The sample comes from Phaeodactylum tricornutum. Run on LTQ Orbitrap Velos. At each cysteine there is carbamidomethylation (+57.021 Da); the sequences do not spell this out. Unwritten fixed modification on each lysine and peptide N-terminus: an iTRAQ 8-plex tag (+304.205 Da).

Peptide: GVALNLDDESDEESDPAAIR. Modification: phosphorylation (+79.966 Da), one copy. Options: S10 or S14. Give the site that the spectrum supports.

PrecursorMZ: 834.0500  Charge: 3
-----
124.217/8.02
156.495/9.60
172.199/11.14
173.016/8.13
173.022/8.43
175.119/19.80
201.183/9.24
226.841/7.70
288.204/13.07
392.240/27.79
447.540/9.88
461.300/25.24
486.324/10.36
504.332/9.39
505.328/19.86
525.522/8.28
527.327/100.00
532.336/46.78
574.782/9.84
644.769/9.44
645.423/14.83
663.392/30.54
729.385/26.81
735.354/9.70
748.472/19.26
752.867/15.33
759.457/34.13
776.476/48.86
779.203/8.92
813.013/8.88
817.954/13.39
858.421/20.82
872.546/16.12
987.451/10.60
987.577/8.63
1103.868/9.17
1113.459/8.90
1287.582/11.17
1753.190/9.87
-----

Checked against y7 at 729.385, y8 at 858.421 and y9 at 987.451: S10 fits, no fit for S14. The site turns out to be S10: GVALNLDDES(ph)DEESDPAAIR.

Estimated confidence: 99%
Ions assigned: 175.119 is y1 | 288.204 is y2 | 461.300 is b2 | 504.332 is a3 | 527.327 is y5 | 532.336 is b3 | 645.423 is b4 | 729.385 is y7 | 759.457 is b5 | 858.421 is y8 | 872.546 is b6 | 987.451 is y9 | 987.577 is b7